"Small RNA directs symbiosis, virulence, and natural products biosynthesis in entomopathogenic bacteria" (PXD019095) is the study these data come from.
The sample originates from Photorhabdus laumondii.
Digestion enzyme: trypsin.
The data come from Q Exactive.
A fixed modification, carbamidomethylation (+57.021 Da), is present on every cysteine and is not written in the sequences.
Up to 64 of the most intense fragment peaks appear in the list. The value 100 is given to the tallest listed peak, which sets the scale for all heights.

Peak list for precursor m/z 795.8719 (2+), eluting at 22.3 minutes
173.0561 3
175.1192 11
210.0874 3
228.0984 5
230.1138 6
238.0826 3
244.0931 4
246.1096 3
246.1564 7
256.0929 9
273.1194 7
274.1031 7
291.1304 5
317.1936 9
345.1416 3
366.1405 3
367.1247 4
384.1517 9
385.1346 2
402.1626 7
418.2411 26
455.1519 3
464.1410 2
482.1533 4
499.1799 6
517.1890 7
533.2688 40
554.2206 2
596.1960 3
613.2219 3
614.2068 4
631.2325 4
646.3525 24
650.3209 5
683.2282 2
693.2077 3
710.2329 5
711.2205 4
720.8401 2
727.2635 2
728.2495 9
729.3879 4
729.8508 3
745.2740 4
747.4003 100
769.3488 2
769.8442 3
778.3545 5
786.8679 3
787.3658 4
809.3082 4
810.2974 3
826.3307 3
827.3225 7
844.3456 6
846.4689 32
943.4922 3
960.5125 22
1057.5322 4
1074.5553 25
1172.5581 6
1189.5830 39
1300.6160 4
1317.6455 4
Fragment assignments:
173.06  b(2)
175.12  y(1)
230.11  internal-TQ
244.09  internal-QD
246.11  a(3)
246.16  y(2)
256.09  b(3)-H2O
274.10  b(3)
317.19  y(3)
345.14  internal-TQD
384.15  b(4)-H2O
385.13  b(4)-NH3
402.16  b(4)
418.24  y(4)
499.18  b(5)-H2O
517.19  b(5)
533.27  y(5)
613.22  b(6)-H2O
614.21  b(6)-NH3
631.23  b(6)
646.35  y(6)
650.32  y(12)-H2O^2
727.26  b(7)-H2O
728.25  b(7)-NH3
729.39  y(7)-H2O
729.85  y(14)-NH3^2
745.27  b(7)
747.40  y(7)
786.87  precursor-H2O^2
787.37  precursor-NH3^2
826.33  b(8)-H2O
827.32  b(8)-NH3
844.35  b(8)
846.47  y(8)
943.49  y(9)-NH3
960.51  y(9)
1057.53  y(10)-NH3
1074.56  y(10)
1172.56  y(11)-NH3
1189.58  y(11)
1300.62  y(12)-NH3
1317.65  y(12)
Ranking:
  N[Deamidated]GTQDNNVTIDTAAR (near certain, 99%)
Modifications: deamidation on N1
Elemental formula: C62H103N21O28
Calculated mass: 1589.7281 Da
Error: +0.7 ppm
Matched intensity: 86%
Protein: Ribonuclease E (rne, A0A6L9JLK5)
Location: 645-659
Precursor neutral mass: 1589.729 Da
Residues the ladder does not order: N1-G2